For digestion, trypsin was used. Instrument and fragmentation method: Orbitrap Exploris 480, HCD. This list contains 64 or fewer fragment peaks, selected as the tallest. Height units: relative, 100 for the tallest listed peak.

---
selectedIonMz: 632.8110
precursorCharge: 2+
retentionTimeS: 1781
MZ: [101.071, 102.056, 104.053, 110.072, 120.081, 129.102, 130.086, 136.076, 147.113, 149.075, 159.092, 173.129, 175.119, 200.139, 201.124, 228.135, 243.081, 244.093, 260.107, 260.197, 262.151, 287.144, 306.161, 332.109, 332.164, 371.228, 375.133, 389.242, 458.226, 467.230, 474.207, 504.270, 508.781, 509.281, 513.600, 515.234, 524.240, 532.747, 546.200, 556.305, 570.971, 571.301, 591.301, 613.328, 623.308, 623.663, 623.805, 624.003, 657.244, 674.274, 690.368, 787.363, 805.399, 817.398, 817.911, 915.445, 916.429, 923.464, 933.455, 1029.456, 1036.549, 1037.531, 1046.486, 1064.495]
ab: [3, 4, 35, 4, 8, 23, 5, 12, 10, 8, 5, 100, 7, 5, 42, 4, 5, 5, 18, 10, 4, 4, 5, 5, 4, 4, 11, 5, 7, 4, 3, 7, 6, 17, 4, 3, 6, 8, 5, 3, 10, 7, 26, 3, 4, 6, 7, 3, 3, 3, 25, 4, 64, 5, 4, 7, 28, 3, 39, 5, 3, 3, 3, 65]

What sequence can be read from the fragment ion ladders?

With a charge of 2+, the precursor at m/z 632.8110 amounts to 1263.607 Da as a neutral molecule.

The y series is read from the C-terminus and starts from water plus a proton (19.018):
y1 147.113: +128.095 = K
y2 260.197: +113.084 = L/I
y3 389.242: +129.045 = E
y4 504.270: +115.028 = D
y5 591.301: +87.031 = S
y6 690.368: +99.067 = V
y7 805.399: +115.031 = D
y8 933.455: +128.056 = Q
y9 1064.495: +131.040 = M
Remaining mass between the last y ion and MH+: 200.12 = a mass that would fit L/I + S, or T + V

The b series goes from the N-terminus, and its starting value is a proton (1.007):
b2 201.124: +200.117 = a mass that would fit L/I + S, or T + V
b3 332.164: +131.040 = M

Reading, N- to C-terminus: <gap 200.117>MQDVSDELK (unresolved stretches are given as masses). I and L are not distinguished.

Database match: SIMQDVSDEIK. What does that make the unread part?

The gap of 200.117 is SI, calculated 200.116.
Calculated mass 1263.602 Da; observed 1263.607 Da.

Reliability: confident
Ion assignments: 173.129 -> a2; 1064.495 -> y9; 805.399 -> y7; 201.124 -> b2; 933.455 -> y8; 104.053 -> M immonium; 916.429 -> y8-NH3; 591.301 -> y5; 690.368 -> y6; 129.102 -> y1-H2O; 260.107 -> internal MQ; 375.133 -> internal MQD; 260.197 -> y2; 147.113 -> y1; 532.747 -> y9 2+; 458.226 -> y8-H2O 2+; 915.445 -> y8-H2O; 504.270 -> y4; 623.805 -> prec-H2O 2+; 524.240 -> y9-NH3 2+; 332.109 -> internal SDE; 389.242 -> y3; 130.086 -> y1-NH3; 244.093 -> internal QD; 371.228 -> y3-H2O; 467.230 -> y8 2+; 287.144 -> y5-H2O 2+; 332.164 -> b3; 102.056 -> E immonium; 101.071 -> Q immonium; 1046.486 -> y9-H2O